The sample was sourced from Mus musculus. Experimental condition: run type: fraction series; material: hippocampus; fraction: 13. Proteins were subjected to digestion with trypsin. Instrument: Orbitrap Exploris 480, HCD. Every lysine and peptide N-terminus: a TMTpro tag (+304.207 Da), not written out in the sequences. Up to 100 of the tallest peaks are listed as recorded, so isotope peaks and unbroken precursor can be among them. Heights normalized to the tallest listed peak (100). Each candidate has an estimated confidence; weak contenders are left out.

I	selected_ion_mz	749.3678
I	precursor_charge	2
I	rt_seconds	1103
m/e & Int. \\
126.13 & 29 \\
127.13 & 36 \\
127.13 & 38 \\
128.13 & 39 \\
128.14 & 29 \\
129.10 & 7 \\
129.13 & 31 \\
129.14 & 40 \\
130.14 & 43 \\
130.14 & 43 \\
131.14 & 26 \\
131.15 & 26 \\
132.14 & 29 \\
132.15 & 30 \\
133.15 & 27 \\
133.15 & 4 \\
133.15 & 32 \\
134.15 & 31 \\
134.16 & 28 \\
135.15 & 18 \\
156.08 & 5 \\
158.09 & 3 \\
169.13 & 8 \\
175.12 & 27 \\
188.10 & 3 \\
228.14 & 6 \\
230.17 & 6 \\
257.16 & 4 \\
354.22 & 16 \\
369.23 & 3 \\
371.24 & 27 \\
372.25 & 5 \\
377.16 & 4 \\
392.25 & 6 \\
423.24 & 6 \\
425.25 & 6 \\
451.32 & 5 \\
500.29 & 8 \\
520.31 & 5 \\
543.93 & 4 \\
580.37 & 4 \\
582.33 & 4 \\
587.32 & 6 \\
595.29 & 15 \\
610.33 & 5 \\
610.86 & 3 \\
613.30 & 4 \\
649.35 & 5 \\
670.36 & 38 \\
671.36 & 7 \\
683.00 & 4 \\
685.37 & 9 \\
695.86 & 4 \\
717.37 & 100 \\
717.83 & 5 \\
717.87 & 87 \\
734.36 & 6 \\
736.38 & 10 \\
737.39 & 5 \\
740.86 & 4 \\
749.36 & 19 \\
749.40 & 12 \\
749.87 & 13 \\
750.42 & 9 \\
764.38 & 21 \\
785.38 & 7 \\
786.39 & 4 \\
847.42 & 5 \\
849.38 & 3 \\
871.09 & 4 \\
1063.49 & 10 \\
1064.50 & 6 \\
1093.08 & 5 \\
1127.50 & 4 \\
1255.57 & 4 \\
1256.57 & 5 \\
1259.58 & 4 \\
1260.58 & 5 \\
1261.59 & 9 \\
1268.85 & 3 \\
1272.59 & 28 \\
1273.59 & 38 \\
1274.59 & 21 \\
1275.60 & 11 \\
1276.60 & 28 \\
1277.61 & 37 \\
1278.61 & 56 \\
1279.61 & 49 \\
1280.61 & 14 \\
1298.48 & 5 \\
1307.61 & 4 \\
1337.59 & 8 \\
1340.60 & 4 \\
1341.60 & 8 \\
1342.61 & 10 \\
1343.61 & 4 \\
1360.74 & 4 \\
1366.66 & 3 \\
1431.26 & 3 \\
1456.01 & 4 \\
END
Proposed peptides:
1) SQEDM(ox)SEPVR [firm, 99%]
Modified residues: oxidation on M5; Intensity explained: 67%; Bonds covered: 8 of 9; From protein: CLIP-associating protein 2 (Clasp2, Q8BRT1); Location: 947-956; Stretches of unproven order: P8-V9
Matched peaks: 717.37: precursor-CH4SO²⁺ | 717.87: precursor-CH4SO²⁺ isotope | 130.14: reporter | 130.14: reporter | 129.14: reporter | 128.13: reporter | 127.13: reporter | 670.36: y6-CH4SO | 127.13: reporter | 133.15: reporter | 129.13: reporter | 134.15: reporter | 132.15: reporter | 128.14: reporter | 126.13: reporter | 132.14: reporter | 134.16: reporter | 133.15: reporter | 371.24: y3 | 175.12: y1 | 131.14: reporter | 131.15: reporter | 764.38: b4 | 749.36: precursor²⁺ | 135.15: reporter | 354.22: y3-NH3 | 749.87: precursor²⁺ isotope | 1063.49: b7-CH4SO | 736.38: a4 | 500.29: y4 | 671.36: y6-CH4SO isotope | 785.38: y7-CH4SO | 392.25: b1 | 1064.50: b7-CH4SO isotope | 587.32: y5 | 734.36: y6 | 520.31: b2 | 737.39: a4 isotope | 372.25: y3 isotope | 649.35: b3 | 847.42: b5-CH4SO | 133.15: reporter | 257.16: y2-NH3 | 1127.50: b7 | 786.39: y7-CH4SO isotope | 849.38: y7 | 158.09: y1-NH3